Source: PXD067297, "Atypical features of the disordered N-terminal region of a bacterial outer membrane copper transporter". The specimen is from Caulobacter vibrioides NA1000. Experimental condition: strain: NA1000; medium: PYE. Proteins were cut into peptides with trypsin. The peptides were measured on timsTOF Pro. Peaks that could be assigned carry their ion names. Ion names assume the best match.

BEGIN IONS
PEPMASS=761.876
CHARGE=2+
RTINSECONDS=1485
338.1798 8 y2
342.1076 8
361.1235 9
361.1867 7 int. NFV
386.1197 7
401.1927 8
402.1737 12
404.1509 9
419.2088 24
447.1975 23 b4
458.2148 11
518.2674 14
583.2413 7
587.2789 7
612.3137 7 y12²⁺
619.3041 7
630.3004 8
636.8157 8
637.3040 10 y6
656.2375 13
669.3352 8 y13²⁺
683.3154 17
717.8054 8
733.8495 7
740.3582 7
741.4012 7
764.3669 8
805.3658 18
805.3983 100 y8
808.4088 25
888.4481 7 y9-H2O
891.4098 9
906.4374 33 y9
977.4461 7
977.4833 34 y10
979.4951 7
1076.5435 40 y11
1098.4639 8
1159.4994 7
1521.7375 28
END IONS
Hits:
- ANNFVATPAGNGAYR, 0.99
PTMs: none
Share of listed intensity explained: 47%
Cleavages seen: 8 of 14
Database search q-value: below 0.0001
From protein: Type II secretion pathway protein D (pulD, A0A0H3C3Y1)
Species: Caulobacter vibrioides
Measured neutral mass: 1521.737 Da
Residues the ladder does not order: A1-N2, P8-A9, G10-A13, Y14-R15